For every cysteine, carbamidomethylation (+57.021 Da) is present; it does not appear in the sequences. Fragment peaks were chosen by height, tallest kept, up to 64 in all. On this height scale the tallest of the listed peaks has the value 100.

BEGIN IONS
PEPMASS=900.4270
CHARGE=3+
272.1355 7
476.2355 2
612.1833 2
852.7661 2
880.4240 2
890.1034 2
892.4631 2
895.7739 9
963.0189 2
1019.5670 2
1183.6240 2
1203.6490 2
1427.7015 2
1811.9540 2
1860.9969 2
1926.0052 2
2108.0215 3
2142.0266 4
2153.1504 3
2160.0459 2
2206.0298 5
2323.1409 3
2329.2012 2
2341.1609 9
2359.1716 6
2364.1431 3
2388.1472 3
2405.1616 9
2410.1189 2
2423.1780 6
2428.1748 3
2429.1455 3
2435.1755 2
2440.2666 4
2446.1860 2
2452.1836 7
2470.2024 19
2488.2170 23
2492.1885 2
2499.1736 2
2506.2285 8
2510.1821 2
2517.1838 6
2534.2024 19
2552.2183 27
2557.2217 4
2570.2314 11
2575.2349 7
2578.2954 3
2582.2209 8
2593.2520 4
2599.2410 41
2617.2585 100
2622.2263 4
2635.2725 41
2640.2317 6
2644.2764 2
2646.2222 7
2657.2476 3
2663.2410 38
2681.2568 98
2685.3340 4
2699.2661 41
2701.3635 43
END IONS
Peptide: unknown
Precursor neutral mass: 2698.259 Da

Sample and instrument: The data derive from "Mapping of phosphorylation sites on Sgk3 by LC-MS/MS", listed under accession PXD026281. The sample under study is from Homo sapiens. Digestion protease: Glu-C. The data come from Q Exactive. Where isotope peaks gave a fragment's charge, it was converted to its singly charged m/z.